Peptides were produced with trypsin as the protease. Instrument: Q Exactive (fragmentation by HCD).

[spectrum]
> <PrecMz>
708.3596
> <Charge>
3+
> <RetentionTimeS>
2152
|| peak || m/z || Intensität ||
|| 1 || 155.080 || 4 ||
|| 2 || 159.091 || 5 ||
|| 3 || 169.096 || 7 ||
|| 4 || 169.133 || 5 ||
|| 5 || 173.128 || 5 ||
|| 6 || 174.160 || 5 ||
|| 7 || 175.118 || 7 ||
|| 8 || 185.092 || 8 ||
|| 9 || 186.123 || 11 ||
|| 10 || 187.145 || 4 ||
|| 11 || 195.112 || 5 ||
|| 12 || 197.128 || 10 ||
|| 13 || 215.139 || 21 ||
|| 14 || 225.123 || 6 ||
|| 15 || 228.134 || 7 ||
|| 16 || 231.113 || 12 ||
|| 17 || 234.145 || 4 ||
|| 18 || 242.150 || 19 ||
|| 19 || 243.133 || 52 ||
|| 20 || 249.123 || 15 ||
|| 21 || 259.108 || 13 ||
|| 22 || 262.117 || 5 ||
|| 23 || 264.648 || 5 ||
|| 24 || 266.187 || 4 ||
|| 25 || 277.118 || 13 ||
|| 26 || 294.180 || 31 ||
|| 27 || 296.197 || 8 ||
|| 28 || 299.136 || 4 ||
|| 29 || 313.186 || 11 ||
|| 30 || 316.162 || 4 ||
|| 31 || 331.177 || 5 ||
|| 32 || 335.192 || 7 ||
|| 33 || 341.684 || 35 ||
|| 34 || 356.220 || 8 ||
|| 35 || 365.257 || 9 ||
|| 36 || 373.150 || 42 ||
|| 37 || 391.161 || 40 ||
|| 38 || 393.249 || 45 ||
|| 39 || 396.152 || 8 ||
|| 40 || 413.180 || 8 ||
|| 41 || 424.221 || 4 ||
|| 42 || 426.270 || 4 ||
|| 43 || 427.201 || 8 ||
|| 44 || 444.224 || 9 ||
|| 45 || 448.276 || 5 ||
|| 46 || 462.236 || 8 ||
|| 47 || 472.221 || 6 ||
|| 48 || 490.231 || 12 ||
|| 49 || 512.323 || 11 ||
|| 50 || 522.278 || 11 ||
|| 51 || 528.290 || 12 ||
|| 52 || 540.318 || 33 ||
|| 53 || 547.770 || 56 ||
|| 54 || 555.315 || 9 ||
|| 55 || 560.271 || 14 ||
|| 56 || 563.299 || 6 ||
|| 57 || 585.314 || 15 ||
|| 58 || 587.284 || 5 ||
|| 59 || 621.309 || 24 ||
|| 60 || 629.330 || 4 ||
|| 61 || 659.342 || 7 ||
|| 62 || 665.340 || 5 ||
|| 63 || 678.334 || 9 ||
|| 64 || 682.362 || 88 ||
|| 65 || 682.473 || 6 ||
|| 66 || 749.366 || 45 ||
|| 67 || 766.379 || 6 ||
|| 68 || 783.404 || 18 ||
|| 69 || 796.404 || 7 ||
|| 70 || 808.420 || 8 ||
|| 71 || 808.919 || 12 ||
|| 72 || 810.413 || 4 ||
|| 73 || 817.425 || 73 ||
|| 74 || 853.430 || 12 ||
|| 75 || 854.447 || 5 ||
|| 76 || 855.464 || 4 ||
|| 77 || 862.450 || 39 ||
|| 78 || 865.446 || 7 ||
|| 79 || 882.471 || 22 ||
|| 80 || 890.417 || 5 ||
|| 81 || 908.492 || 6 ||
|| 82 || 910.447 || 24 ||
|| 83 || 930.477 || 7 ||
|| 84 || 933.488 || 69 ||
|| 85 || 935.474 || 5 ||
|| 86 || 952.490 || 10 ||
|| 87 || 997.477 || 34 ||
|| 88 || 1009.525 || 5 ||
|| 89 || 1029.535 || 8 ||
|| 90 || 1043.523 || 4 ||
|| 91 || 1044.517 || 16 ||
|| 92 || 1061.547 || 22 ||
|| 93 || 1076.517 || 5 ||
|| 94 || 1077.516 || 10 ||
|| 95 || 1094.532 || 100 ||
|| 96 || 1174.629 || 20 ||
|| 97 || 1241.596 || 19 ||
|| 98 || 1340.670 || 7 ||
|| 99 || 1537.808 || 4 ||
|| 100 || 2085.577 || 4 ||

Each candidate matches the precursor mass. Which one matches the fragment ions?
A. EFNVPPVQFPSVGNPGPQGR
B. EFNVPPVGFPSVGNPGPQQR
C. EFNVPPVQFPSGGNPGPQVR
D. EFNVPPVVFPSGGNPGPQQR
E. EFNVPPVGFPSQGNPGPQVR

Which one? D, EFNVPPVVFPSGGNPGPQQR. A count of matched b and y ions gives 8 for A, 16 for B, 8 for C, 23 for D and 9 for E.

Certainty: 0.99
Interpreted peaks: 155.08 is internal PG; 169.13 is internal VP-CO; 175.12 is y1; 185.09 is internal PS; 195.11 is internal PP; 197.13 is internal VP; 249.12 is a2; 259.11 is b2-H2O; 262.12 is internal FN; 264.65 is y4++; 277.12 is b2; 294.18 is internal VPP; 296.20 is internal PVV; 299.14 is internal PSGG; 341.68 is y6++; 373.15 is b3-H2O; 391.16 is b3; 393.25 is internal VPPV; 413.18 is internal PSGGN; 462.24 is a4; 472.22 is b4-H2O; 490.23 is b4; 528.29 is y4; 540.32 is internal PPVVF; 547.77 is y11++; 585.31 is y5; 587.28 is b5; 621.31 is y12++; 665.34 is y6-NH3; 682.36 is y6; 766.38 is b7-NH3; 783.40 is b7; 796.40 is y7; 808.42 is y16-H2O++; 808.92 is y16-NH3++; 817.43 is y16++; 853.43 is y8; 865.45 is b8-NH3; 882.47 is b8; 910.45 is y9; 997.48 is y10; 1029.54 is b9; 1076.52 is y11-H2O; 1077.52 is y11-NH3; 1094.53 is y11; 1241.60 is y12; 1340.67 is y13
Looks chimeric with: LEIQAIADDITSK, charge 2, m/z 708.88; its peaks: 234.15 is y2; 243.13 is b2; 335.19 is y3; 356.22 is b3; 448.28 is y4; 555.32 is b5; 563.30 is y5; 678.33 is y6; 749.37 is y7; 862.45 is y8; 933.49 is y9; 1061.55 is y10; 1174.63 is y11